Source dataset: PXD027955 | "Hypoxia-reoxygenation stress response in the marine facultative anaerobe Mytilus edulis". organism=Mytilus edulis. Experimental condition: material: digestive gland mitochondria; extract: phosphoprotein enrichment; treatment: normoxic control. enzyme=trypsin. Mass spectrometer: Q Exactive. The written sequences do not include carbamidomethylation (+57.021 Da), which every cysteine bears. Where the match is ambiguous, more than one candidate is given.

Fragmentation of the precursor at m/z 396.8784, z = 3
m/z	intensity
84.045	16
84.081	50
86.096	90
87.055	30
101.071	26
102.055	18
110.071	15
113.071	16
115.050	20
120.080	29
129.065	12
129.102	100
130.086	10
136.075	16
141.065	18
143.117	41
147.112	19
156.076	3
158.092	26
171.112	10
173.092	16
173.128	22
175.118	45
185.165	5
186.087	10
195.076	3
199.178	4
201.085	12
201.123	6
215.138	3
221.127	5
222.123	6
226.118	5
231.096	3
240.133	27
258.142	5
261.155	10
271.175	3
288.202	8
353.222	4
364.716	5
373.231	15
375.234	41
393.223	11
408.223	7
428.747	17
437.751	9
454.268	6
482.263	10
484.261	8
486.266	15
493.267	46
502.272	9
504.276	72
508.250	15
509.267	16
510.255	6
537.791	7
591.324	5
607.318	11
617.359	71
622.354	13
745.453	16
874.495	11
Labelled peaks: 84.045 [immonium E-H2O] | 84.081 [immonium K-NH3] | 86.096 [immonium L/I] | 87.055 [a2+] | 101.071 [internal-GA-CO] | 102.055 [immonium E] | 115.050 [b2+] | 129.065 [internal-GA] | 158.092 [a3+] | 173.092 [internal-AE-CO] | 173.128 [internal-SL-CO] | 175.118 [y1+] | 186.087 [b3+] | 201.085 [internal-AE] | 201.123 [internal-SL] | 240.133 [internal-EK-H2O] | 258.142 [internal-EK] | 271.175 [y2-NH3+] | 288.202 [y2+] | 364.716 [y6-NH3++] | 373.231 [y6++] | 375.234 [y3+] | 428.747 [y7-H2O++] | 437.751 [y7++] | 486.266 [y4-H2O+] | 493.267 [y8-H2O++] | 502.272 [y8++] | 504.276 [y4+] | 537.791 [y9++] | 617.359 [y5+] | 745.453 [y6+] | 874.495 [y7+]
Rank 1: GGAEEKIESLR
Conf.: 99%
Other candidates: none
Modified residues: none | Molecular formula: C49H85N15O19 | Bonds covered: 9 of 10 | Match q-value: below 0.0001 | Protein: Succinate--CoA ligase [ADP/GDP-forming] subunit alpha, mitochondrial (MEDL_16659, A0A8S3R089) | Observed mass: 1187.613 Da | Residues whose order the peaks leave open: none